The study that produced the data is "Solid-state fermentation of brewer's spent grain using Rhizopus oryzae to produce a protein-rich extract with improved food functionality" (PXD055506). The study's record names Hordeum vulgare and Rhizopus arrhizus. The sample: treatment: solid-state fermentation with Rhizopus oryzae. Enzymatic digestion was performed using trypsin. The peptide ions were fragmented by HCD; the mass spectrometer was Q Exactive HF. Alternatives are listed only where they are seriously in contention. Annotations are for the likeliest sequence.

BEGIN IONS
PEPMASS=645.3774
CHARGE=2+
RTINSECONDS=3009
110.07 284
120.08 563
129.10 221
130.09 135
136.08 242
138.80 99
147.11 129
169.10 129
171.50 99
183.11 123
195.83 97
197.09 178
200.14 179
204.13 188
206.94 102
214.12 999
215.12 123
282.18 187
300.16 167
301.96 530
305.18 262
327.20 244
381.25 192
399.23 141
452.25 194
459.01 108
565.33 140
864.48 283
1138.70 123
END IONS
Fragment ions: {"Imm-F": 120.08, "y1-H2O+": 129.10, "y1-NH3+": 130.09, "y1+": 147.11, "b2-NH3+": 197.09, "y2+": 204.13, "b2+": 214.12, "AID internal": 300.16, "y3+": 305.18, "b3+": 327.20, "VAID internal": 399.23, "y4+": 452.25, "y5+": 565.33, "y8+": 864.48}
Best candidate: VNLVAIDIFTGK
Est. probability: 99%
Runners-up: none
Formula: C60H100N14O17; Theoretical neutral mass: 1288.7391 Da; Explained intensity: 60%; Bonds covered: 8 of 11; Neutral mass: 1288.740 Da; Residues the ladder does not order: V1-N2, A5-D7